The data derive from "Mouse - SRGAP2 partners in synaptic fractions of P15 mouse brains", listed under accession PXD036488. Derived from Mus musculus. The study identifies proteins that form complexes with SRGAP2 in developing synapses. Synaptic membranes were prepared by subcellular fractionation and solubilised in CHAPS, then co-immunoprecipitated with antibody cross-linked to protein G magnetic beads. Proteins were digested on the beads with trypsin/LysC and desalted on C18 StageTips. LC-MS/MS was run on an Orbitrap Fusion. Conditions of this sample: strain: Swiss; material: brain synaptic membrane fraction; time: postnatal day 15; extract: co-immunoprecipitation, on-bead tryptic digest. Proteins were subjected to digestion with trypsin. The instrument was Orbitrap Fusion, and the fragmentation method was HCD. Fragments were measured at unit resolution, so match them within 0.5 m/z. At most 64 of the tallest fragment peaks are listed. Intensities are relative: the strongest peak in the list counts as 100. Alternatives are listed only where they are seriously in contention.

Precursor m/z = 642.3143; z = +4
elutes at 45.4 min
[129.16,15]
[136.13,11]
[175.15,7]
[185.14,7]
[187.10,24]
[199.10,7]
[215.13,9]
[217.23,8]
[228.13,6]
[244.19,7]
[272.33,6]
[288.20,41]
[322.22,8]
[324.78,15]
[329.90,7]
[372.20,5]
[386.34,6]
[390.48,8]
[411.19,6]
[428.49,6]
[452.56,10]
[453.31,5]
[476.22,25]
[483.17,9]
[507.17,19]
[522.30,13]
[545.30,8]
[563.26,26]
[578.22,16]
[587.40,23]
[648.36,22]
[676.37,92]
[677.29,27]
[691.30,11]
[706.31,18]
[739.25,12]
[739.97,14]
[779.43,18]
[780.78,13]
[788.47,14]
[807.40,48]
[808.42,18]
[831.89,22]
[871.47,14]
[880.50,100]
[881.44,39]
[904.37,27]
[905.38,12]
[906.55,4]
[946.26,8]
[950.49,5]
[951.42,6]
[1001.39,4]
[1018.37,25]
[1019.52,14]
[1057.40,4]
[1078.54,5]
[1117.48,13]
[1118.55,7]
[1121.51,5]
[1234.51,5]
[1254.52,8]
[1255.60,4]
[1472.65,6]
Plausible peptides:
1) FRASTIMPSSSFHVNPTSSEDLR, probability 99%
Modifications: none | Monoisotopic mass: 2565.2282 Da | Precursor mass error: -0.0 ppm | Cleavages seen: 11 of 22 | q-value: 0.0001 | Source protein: Rab11 family-interacting protein 2 (Rab11fip2, G3XA57)
Interpreted peaks:
[129.16,15] <unassigned>
[136.13,11] <unassigned>
[175.15,7] <y1+>
[185.14,7] <unassigned>
[187.10,24] <unassigned>
[199.10,7] <unassigned>
[215.13,9] <unassigned>
[217.23,8] <unassigned>
[228.13,6] <unassigned>
[244.19,7] <unassigned>
[272.33,6] <unassigned>
[288.20,41] <y2+>
[322.22,8] <unassigned>
[324.78,15] <unassigned>
[329.90,7] <unassigned>
[372.20,5] <unassigned>
[386.34,6] <unassigned>
[390.48,8] <unassigned>
[411.19,6] <unassigned>
[428.49,6] <unassigned>
[452.56,10] <y8++ or b8++>
[453.31,5] <unassigned>
[476.22,25] <unassigned>
[483.17,9] <unassigned>
[507.17,19] <unassigned>
[522.30,13] <unassigned>
[545.30,8] <b5-H2O+>
[563.26,26] <b5+>
[578.22,16] <unassigned>
[587.40,23] <y16+++ or b16+++>
[648.36,22] <unassigned>
[676.37,92] <b6+>
[677.29,27] <b6+ iso1>
[691.30,11] <unassigned>
[706.31,18] <y6+>
[739.25,12] <unassigned>
[739.97,14] <unassigned>
[779.43,18] <a7+ or y14-H2O++>
[780.78,13] <unassigned>
[788.47,14] <y14++>
[807.40,48] <y7+ or b7+>
[808.42,18] <unassigned>
[831.89,22] <y15++ or b15++>
[871.47,14] <b16-H2O++ or y16-H2O++>
[880.50,100] <y16++ or b16++>
[881.44,39] <unassigned>
[904.37,27] <y8+>
[905.38,12] <y8+ iso1>
[906.55,4] <unassigned>
[946.26,8] <y17++>
[950.49,5] <unassigned>
[951.42,6] <unassigned>
[1001.39,4] <y9-NH3+>
[1018.37,25] <y9+>
[1019.52,14] <y9+ iso1>
[1057.40,4] <unassigned>
[1078.54,5] <b10+>
[1117.48,13] <y10+>
[1118.55,7] <y10+ iso1>
[1121.51,5] <unassigned>
[1234.51,5] <unassigned>
[1254.52,8] <y11+>
[1255.60,4] <y11+ iso1>
[1472.65,6] <unassigned>